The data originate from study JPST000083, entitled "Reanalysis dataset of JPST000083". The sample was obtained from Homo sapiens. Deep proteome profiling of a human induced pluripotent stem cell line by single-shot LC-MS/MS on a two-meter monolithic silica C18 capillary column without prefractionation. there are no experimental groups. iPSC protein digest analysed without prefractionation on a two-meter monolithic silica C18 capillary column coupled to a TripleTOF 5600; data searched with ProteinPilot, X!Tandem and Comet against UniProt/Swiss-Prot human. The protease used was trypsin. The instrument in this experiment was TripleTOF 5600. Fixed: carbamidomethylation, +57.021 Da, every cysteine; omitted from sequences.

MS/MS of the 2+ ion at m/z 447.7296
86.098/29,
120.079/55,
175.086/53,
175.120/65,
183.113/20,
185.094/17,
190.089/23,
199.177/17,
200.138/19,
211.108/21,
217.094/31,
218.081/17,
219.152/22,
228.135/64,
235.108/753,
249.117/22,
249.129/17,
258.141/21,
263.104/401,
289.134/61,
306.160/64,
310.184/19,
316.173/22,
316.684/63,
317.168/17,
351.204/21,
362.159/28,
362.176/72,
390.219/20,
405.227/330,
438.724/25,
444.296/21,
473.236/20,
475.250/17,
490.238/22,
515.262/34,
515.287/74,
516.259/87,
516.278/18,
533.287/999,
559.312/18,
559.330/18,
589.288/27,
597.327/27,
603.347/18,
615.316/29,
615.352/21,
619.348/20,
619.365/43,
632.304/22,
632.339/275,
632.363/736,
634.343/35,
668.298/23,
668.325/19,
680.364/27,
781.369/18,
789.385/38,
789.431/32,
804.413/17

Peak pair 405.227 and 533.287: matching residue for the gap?
It works out to 128.060, which fits glutamine (Q) (residue mass 128.059).

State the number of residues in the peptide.
Residue count: 7.

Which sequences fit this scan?
DFVQVMR
Match probability: 99%

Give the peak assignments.
120.079: imm(F)
175.120: y1
228.135: internal VQ
235.108: a2
263.104: b2
289.134: y2-NH3
306.160: y2
316.684: y5++
362.176: b3
390.219: y6++
405.227: y3
438.724: precursor-H2O++
490.238: b4
516.259: y4-NH3
533.287: y4
589.288: b5
632.363: y5